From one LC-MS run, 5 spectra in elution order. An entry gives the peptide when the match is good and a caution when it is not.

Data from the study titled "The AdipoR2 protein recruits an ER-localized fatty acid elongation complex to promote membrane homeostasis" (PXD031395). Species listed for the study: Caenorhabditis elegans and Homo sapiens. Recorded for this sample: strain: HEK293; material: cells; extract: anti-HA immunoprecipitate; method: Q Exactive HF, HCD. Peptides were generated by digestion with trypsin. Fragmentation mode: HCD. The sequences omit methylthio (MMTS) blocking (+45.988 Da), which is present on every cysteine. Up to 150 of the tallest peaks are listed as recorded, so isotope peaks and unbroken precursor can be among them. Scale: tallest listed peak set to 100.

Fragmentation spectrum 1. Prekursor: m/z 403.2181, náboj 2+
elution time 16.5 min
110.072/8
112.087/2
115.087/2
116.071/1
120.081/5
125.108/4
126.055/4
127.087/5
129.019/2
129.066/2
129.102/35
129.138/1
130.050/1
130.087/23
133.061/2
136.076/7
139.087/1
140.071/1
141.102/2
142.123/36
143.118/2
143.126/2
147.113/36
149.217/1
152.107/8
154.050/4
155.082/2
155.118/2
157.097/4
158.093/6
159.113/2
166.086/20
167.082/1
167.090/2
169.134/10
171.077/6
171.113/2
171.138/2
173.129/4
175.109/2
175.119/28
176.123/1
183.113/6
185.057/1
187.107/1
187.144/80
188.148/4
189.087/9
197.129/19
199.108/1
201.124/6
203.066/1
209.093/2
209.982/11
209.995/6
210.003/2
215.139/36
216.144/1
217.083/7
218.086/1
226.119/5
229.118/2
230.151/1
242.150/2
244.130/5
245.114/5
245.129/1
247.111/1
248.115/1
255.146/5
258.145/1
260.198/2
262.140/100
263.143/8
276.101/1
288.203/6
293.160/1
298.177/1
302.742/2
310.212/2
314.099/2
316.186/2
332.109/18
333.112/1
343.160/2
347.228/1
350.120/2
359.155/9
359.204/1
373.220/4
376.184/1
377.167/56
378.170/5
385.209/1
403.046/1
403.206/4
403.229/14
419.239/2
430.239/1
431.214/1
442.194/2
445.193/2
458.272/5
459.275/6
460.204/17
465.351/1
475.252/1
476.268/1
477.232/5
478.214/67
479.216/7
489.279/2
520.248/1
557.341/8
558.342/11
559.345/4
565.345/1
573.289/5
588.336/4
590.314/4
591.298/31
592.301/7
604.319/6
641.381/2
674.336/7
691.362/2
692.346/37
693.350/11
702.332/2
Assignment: ITITN[+0.9840]DK
How sure: very high
Mods: deamidation on N5; Bonds covered: 6 of 6; Measured neutral mass: 804.422 Da
Ion assignments:
y1 +K: 147.11
y2 +D: 262.14
y3 +N[+0.9840]: 377.17
y4 +T: 478.21
y5 +I: 591.30
y6 +T: 692.35
b2 +IT: 215.14
y1-H2O: 129.10
y1-NH3: 130.09
y2-H2O: 244.13
y2-NH3: 245.11
y3-H2O: 359.16
y4-H2O: 460.20
y5-H2O: 573.29
y6-H2O: 674.34
b2-H2O: 197.13
b3-H2O: 310.21
a2: 187.14
int TN[+0.9840]-CO: 189.09
int TN[+0.9840]: 217.08
int TIT-H2O: 298.18
int TN[+0.9840]D-H2O: 314.10
int TIT: 316.19
int TN[+0.9840]D: 332.11
int TITN[+0.9840]: 431.21
int ITN[+0.9840]D: 445.19
a2 iso1: 188.15
b2 iso1: 216.14
int TN[+0.9840] iso1: 218.09
y2 iso1: 263.14
int TN[+0.9840]D iso1: 333.11
y3 iso1: 378.17
y4 iso1: 479.22
y5 iso1: 592.30
y6 iso1: 693.35

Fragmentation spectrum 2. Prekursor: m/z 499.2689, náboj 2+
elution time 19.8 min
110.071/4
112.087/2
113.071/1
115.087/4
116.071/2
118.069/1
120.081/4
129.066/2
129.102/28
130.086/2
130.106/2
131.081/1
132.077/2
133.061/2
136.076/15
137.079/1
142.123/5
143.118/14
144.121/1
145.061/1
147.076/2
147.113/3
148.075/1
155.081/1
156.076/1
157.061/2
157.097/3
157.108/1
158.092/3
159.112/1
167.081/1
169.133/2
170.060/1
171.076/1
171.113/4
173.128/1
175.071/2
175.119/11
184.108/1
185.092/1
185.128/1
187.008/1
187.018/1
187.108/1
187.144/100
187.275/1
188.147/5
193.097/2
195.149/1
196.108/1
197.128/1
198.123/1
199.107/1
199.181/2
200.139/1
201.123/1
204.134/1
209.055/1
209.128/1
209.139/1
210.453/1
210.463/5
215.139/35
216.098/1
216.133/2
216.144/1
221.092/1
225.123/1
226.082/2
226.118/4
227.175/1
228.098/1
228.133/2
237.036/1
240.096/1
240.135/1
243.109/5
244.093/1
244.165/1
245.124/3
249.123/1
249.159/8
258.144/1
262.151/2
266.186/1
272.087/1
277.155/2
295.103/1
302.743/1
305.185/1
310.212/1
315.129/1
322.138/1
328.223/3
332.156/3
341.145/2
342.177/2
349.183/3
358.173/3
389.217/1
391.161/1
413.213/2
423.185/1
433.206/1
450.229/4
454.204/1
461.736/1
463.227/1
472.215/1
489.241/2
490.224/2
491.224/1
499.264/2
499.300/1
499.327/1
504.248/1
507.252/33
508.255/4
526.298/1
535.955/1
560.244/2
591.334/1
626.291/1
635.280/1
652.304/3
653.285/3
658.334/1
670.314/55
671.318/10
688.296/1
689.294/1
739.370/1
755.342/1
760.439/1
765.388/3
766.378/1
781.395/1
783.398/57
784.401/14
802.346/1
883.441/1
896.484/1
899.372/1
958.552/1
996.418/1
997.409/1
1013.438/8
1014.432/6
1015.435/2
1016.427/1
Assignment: unassigned
Measured neutral mass: 996.523 Da

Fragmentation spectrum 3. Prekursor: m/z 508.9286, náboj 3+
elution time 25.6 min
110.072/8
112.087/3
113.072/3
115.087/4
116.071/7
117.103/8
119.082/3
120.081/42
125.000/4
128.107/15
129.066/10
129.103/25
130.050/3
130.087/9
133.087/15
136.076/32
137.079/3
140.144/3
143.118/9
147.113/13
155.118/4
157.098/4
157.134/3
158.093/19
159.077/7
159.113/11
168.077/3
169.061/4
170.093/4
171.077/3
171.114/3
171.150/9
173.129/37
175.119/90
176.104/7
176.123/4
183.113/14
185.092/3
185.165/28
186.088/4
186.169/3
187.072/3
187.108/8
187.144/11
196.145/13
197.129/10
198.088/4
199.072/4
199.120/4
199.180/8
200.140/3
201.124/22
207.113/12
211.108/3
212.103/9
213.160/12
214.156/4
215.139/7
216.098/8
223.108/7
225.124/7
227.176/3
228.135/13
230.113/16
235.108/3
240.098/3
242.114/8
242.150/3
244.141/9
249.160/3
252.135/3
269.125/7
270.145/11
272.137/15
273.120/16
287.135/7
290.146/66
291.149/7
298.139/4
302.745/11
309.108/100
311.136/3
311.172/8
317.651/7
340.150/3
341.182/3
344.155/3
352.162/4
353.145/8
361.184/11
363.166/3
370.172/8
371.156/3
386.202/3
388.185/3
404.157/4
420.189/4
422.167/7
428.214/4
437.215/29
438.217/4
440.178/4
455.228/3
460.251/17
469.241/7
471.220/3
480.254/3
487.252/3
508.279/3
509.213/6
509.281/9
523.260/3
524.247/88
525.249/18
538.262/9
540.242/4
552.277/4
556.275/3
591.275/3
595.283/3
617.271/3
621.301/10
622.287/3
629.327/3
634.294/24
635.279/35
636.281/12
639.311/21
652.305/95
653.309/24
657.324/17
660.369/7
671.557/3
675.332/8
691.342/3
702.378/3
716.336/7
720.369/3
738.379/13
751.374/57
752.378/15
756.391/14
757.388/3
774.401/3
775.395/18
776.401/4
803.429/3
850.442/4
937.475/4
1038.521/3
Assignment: VTQGTTSVVQSFN[+0.9840]R
How sure: high
Mods: deamidation on N13; Bonds covered: 11 of 13; Measured neutral mass: 1523.764 Da
Ion assignments:
y1 +R: 175.12
y2 +N[+0.9840]: 290.15
y3 +F: 437.22
y4 +S: 524.25
y5 +Q: 652.31
y6 +V: 751.37
y7 +V: 850.44
y8 +S: 937.48
y8 2+: 469.24
y9 +T: 1038.52
b2 +VT: 201.12
b4 +QG: 386.20
b5 +T: 487.25
b7 +TS: 675.33
b8 +V: 774.40
y1-NH3: 158.09
y2-H2O: 272.14
y2-NH3: 273.12
y3-NH3: 420.19
y5-H2O: 634.29
y5-NH3: 635.28
y5-H2O 2+: 317.65
b2-H2O: 183.11
b3-H2O: 311.17
b7-H2O: 657.32
b8-H2O: 756.39
a2: 173.13
int GT: 159.08
int SV-CO: 159.11
int QG: 186.09
int SV: 187.11
int QS-H2O: 198.09
int VQ-CO: 200.14
int SF-CO: 207.11
int TQ-H2O: 212.10
int QS: 216.10
int VQ: 228.14
int TQ: 230.11
int SF: 235.11
int TQG-H2O: 269.13
int TQG: 287.14
int QSF: 363.17
int TQGT: 388.19
Imm-R-NH3: 112.09
Imm-F: 120.08
y1 iso1: 176.12
y2 iso1: 291.15
y3 iso1: 438.22
y4 iso1: 525.25
y5-NH3 iso1: 636.28
y5 iso1: 653.31
y6 iso1: 752.38
b8-H2O iso1: 757.39

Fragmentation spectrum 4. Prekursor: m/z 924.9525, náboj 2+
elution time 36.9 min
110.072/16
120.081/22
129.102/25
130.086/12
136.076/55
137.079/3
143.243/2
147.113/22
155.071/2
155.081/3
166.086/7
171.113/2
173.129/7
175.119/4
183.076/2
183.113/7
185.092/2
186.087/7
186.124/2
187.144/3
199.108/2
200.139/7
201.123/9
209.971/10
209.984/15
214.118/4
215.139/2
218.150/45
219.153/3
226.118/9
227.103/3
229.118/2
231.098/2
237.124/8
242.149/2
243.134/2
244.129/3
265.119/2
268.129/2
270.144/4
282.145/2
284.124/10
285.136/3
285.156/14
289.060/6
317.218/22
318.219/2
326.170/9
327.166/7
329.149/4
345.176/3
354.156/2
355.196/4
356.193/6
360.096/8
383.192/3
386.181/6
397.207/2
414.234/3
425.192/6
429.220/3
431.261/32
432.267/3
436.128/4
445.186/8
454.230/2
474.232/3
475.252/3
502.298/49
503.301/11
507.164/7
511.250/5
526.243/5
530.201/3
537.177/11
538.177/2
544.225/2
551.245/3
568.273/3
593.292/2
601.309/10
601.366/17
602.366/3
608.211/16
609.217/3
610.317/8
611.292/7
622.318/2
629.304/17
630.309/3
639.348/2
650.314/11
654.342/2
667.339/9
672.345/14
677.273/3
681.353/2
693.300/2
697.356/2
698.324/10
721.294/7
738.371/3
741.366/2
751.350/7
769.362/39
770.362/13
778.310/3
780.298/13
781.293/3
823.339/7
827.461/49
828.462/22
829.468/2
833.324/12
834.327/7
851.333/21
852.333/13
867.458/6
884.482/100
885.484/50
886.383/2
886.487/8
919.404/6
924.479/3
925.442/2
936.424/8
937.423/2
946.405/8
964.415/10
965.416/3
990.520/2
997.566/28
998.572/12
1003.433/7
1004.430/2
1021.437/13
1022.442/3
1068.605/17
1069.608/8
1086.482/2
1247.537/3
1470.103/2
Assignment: GSVTFHCALGPEVANVAK picked at isotope +3
How sure: very high
Mods: only the fixed ones; Bonds covered: 13 of 17; Taxon: Homo sapiens; Measured neutral mass: 1847.890 Da (M+3 peak)
Ion assignments:
y1 +K: 147.11
y2 +A: 218.15
y3 +V: 317.22
y4 +N: 431.26
y5 +A: 502.30
y6 +V: 601.37
y8 +PE: 827.46
y9 +G: 884.48
y10 +L: 997.57
y11 +A: 1068.61
b3 +GSV: 244.13
b4 +T: 345.18
b6 +FH: 629.30
y1-H2O: 129.10
y1-NH3: 130.09
y2-H2O: 200.14
y2-NH3: 201.12
y4-NH3: 414.23
y9-NH3: 867.46
b3-H2O: 226.12
b4-H2O: 327.17
b5-H2O: 474.23
b6-H2O: 611.29
a6: 601.31
int GP: 155.08
int LG: 171.11
int AN: 186.09
int NV-CO: 186.12
int PE-CO: 199.11
int NV: 214.12
int PE: 227.10
int EV: 229.12
int ALG: 242.15
int GPE: 284.12
int FH: 285.14
int VAN: 285.16
int PEV: 326.17
int ANVA: 356.19
int GPEV: 383.19
int TFH: 386.18
int LGPE: 397.21
int PEVAN: 511.25
int PEVANV: 610.32
Imm-H: 110.07
Imm-F: 120.08
y2 iso1: 219.15
y3 iso1: 318.22
y4 iso1: 432.27
y5 iso1: 503.30
y6 iso1: 602.37
b6 iso1: 630.31
y8 iso1: 828.46
y8 iso2: 829.47
y9 iso1: 885.48
y9 iso2: 886.49
y10 iso1: 998.57
y11 iso1: 1069.61

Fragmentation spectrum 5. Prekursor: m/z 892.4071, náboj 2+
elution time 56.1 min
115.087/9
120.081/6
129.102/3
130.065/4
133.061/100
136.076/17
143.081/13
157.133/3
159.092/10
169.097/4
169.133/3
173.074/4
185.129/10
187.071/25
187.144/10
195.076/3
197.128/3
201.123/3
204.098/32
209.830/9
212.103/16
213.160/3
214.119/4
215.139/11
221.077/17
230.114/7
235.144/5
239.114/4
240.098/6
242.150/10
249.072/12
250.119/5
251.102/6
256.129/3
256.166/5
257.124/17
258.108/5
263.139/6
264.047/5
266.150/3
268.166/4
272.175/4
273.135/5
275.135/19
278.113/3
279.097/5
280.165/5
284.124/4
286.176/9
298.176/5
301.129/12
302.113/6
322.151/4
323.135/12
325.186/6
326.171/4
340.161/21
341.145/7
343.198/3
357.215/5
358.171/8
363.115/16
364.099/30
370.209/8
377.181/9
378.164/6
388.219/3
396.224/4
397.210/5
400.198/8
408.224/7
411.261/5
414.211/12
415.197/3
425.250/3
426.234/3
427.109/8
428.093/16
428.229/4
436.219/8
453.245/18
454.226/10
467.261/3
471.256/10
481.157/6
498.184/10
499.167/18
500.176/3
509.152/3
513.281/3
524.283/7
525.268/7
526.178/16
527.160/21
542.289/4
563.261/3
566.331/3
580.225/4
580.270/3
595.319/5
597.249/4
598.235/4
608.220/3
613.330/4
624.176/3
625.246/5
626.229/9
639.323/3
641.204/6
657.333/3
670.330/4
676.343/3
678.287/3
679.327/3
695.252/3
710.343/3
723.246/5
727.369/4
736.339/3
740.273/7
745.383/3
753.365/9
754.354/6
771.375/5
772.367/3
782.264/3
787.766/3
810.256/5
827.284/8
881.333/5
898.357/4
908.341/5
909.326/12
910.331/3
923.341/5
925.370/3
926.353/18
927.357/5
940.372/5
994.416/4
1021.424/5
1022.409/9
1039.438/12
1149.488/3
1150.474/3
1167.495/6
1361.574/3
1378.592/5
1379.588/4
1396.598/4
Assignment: VCN[+0.9840]YVNWIQQTIAAN
How sure: low
Alternative assignments: VCNYVN[+0.9840]WIQQTIAAN [low]
The peaks do not settle the modification site.
Taxon: Sus scrofa; Measured neutral mass: 1782.800 Da
Ion assignments, assuming the first:
y1 +N: 133.06
y2 +A: 204.10
y3 +A: 275.14
y4 +I: 388.22
y7 +QQT: 745.38
b2 +VC: 249.07
b3 +N[+0.9840]: 364.10
b4 +Y: 527.16
b5 +V: 626.23
b6 +N: 740.27
b7 +W: 926.35
b8 +I: 1039.44
b9 +Q: 1167.50
b11 +QT: 1396.60
y2-NH3: 187.07
y3-H2O: 257.12
y3-NH3: 258.11
y4-H2O: 370.21
y5-H2O: 471.26
y7-H2O: 727.37
b4-H2O: 509.15
b5-H2O: 608.22
b6-NH3: 723.25
b7-H2O: 908.34
b7-NH3: 909.33
b8-H2O: 1021.42
b8-NH3: 1022.41
b9-H2O: 1149.49
b9-NH3: 1150.47
b11-H2O: 1378.59
a2: 221.08
a4: 499.17
a5: 598.24
a7: 898.36
int IAA: 256.17
int TIA-H2O: 268.17
int TIA: 286.18
int QTI-H2O: 325.19
int QQT-H2O: 340.16
int QTI: 343.20
int TIAA: 357.22
int QQT: 358.17
int YVN: 377.18
int N[+0.9840]YV: 378.16
int VNW: 400.20
int NWI: 414.21
int CN[+0.9840]Y: 428.09
int WIQ: 428.23
int VNWI: 513.28
int YVNW: 563.26
Imm-Y: 136.08
Imm-W: 159.09
b7-NH3 iso1: 910.33
b7 iso1: 927.36
b11-H2O iso1: 1379.59